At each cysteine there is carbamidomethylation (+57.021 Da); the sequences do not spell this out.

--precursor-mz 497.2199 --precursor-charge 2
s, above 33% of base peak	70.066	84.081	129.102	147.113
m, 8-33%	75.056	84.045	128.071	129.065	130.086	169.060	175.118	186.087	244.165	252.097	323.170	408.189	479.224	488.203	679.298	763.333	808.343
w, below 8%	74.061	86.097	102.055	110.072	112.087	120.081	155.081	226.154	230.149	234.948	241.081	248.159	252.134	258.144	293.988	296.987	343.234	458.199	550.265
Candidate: GQEEAACTK
Chance of being right: 99%
Modified residues: only the fixed ones | Chemical formula: C38H64N12O17S | Monoisotopic mass: 992.4233 Da | Mass error: +1.9 ppm | Matched intensity: 63% | Cleavages seen: 7 of 8 | Precursor neutral mass: 992.425 Da | Order not fixed by the main ion series: G1-Q2
Assigned peaks: imm(T) = 74.06 | imm(E-H2O) = 84.05 | imm(K-NH3) = 84.08 | imm(E) = 102.06 | y1-H2O = 129.10 | y1-NH3 = 130.09 | y1 = 147.11 | b2-NH3 = 169.06 | b2 = 186.09 | y2-H2O = 230.15 | y2 = 248.16 | y3 = 408.19 | y4 = 479.22 | p-H2O++ = 488.20 | y5 = 550.27 | y6 = 679.30 | y7 = 808.34

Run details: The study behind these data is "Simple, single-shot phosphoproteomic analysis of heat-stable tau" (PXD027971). Organisms in this study: Macaca mulatta and Rattus norvegicus. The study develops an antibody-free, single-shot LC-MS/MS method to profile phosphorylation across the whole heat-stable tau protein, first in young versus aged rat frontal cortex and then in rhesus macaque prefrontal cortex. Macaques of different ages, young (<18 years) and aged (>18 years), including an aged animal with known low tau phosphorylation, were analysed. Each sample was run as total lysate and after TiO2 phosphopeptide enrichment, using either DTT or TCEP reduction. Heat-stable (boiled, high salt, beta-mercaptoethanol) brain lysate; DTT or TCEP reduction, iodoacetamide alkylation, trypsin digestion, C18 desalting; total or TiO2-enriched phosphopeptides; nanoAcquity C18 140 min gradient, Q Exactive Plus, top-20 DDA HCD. Enzyme: trypsin.